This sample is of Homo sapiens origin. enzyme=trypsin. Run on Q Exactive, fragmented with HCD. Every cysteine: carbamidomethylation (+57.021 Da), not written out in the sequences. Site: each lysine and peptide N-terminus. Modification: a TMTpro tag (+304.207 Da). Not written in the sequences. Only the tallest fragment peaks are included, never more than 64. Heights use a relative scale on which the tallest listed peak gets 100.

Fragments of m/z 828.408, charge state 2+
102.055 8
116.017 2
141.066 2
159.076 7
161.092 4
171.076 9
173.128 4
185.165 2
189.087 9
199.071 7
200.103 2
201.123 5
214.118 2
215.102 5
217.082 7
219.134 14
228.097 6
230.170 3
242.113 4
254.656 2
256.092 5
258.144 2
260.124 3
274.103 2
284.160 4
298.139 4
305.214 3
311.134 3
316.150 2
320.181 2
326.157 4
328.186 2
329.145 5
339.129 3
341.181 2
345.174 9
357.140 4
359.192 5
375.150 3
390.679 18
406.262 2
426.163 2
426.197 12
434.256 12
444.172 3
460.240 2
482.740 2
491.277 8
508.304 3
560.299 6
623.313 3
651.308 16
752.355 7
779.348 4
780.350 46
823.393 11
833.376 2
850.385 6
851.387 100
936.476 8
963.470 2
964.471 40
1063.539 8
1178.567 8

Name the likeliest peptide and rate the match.
EGCEAIVDTGTSL
How sure: 99%

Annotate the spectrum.
219.13 y(2)
320.18 y(3)
434.26 b(1)
491.28 b(2)
651.31 b(3)
780.35 b(4)
851.39 b(5)
964.47 b(6)
1063.54 b(7)
1178.57 b(8)
201.12 y(2)-H2O
359.19 y(4)-H2O
460.24 y(5)-H2O
833.38 b(5)-H2O
406.26 a(1)
623.31 a(3)
752.36 a(4)
823.39 a(5)
936.48 a(6)
141.07 internal-TG-H2O
159.08 internal-TG
161.09 internal-TS-CO
171.08 internal-TS-H2O
189.09 internal-TS
199.07 internal-DT-H2O
215.10 internal-VD
217.08 internal-DT
242.11 internal-TGT-H2O
256.09 internal-DTG-H2O
260.12 internal-TGT
274.10 internal-DTG
298.14 internal-VDT-H2O
316.15 internal-VDT
328.19 internal-IVD
375.15 internal-DTGT
102.06 imm. E
305.21 cleaved tag

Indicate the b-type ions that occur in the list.
b1, b2, b3, b4, b5, b6, b7 and b8.

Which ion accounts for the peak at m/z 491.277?
m/z 491.277 is identified as b(2), representing the first 2 residues (EG), charge 1+.

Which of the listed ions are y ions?
y2 and y3.